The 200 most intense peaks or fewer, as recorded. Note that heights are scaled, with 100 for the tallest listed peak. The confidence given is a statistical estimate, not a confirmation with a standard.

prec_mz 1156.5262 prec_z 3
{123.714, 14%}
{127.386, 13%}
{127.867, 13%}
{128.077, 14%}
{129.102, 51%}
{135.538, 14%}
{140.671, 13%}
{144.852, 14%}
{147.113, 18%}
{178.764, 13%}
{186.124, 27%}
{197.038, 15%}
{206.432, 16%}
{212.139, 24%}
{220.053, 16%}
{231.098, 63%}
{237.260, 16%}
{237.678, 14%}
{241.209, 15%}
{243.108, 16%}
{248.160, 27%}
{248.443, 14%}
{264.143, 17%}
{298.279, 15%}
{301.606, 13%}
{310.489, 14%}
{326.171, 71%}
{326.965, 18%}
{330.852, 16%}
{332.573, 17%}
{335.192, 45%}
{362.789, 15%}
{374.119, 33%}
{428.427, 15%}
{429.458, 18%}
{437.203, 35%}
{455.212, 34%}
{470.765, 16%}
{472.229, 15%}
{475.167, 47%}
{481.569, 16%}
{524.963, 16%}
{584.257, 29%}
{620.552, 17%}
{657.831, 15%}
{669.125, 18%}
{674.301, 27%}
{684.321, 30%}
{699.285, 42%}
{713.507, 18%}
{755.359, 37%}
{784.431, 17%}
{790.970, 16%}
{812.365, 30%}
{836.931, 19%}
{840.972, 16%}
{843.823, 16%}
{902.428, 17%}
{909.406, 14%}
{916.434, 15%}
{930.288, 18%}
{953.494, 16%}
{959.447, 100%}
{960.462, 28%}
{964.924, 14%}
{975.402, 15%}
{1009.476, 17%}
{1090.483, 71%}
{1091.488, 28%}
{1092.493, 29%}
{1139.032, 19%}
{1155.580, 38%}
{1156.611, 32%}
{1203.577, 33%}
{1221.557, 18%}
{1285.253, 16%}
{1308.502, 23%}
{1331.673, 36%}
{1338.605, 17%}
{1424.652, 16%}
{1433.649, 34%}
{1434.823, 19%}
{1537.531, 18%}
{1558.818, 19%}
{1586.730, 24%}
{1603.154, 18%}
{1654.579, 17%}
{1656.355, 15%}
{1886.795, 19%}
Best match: Q[+0.9840]ITEEDLEGKTEEEIEMMKLMGFASFDSTK 0.90
Explained intensity: 42%
Bonds covered: 11 of 29
Organism: Homo sapiens
Neutral mass: 3466.557 Da
Order not shown by the fragments: Q1-E5, D6-M18, S25-D27
Peak labels: y1 (147.113); y2 (248.160); y3 (335.192); y6 (684.321); y7 (755.359); y8 (902.428); y9 (959.447); y10 (1090.483); y11 (1203.577); y12 (1331.673); y25^2 (1433.649); y1-18 (129.102); y12-17^2 (657.831); y25-18^2 (1424.652); b3-18 (326.171); b4-18 (455.212); b5-18 (584.257); b6-18 (699.285); b7-18 (812.365); int EED (374.119); int TEED (475.167); y10 iso1 (1091.488); y10 iso2 (1092.493)

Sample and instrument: The sample was sourced from Homo sapiens. Sample details: clinical group: histologically normal; time: fetal; material: ovary; extract: basic reversed-phase peptide fractionation; method: basic reversed-phase fractionation, LTQ Orbitrap Elite; fraction: 24. The protein sample was treated with trypsin for digestion. Frag. method: HCD.